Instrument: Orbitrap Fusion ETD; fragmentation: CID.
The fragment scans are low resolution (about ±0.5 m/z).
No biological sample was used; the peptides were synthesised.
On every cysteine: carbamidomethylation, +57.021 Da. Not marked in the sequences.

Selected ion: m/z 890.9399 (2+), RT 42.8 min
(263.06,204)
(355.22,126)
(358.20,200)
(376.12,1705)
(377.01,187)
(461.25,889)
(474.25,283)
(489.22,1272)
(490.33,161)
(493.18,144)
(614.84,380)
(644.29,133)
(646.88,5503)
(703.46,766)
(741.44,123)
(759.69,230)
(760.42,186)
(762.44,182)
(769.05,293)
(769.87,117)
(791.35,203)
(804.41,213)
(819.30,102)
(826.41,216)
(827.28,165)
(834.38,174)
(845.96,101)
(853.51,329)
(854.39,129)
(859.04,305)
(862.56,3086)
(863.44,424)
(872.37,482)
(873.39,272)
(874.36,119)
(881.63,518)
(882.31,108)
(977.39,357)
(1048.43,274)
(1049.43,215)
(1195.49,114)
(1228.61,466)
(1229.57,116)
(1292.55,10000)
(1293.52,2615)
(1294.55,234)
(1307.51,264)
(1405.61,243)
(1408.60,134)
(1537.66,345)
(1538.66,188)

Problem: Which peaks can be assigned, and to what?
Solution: 474.25 is y4, 644.29 is y6, 791.35 is y7, 977.39 is y9, 1048.43 is y10, 1292.55 is y12, 646.88 is y12(2+), 1405.61 is y13, 703.46 is y13(2+), 759.69 is y14(2+), 263.06 is b2, 376.12 is b3, 489.22 is b4, 804.41 is b7, 1307.51 is b12, 1408.60 is b13, 1537.66 is b14, 872.37 is y8-18, 461.25 is a4, 377.01 is b3+i, 490.33 is b4+i, 1049.43 is y10+i, 1293.52 is y12+i, 1538.66 is b14+i

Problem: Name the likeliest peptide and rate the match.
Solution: MMLIPM[Oxidation]ASVM[Oxidation]AVTEPK [very high, 99%]

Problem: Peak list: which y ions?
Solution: y4, y6, y7, y9, y10, y12, y13 and y14.

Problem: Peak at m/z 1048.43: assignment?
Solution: The identity of the m/z 1048.43 peak is y10: the last 10 residues (ASVMAVTEPK), charge 1+.

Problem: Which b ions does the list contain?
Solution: b2, b3, b4, b7, b12, b13 and b14.